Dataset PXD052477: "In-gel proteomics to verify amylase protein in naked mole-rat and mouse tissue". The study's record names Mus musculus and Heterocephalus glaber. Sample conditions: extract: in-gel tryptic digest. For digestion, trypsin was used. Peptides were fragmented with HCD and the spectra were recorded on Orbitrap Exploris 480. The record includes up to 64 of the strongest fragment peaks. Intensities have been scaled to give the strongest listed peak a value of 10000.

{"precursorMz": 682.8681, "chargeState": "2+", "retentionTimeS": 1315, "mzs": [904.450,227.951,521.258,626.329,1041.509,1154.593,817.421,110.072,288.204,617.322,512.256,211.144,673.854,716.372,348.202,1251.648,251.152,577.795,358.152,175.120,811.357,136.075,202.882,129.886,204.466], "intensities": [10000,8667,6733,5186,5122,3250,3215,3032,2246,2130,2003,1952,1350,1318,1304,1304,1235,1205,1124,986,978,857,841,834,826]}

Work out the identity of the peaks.
imm(H) at 110.072 | y(1) at 175.120 | b(2) at 211.144 | internal LH at 251.152 | y(2) at 288.204 | internal PLH at 348.202 | y(9)-H2O^2 at 512.256 | y(9)^2 at 521.258 | y(10)^2 at 577.795 | y(11)-H2O^2 at 617.322 | y(11)^2 at 626.329 | y(6) at 716.372 | y(7) at 817.421 | y(8) at 904.450 | y(9) at 1041.509 | y(10) at 1154.593 | y(11) at 1251.648

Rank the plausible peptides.
IPLHSTGNQEIR
Probability: 99%

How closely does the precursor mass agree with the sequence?
Referenced to the computed m/z of 682.8677, the error is +0.6 ppm.

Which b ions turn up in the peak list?
b2.

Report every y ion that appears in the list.
y1, y2, y6, y7, y8, y9, y10 and y11.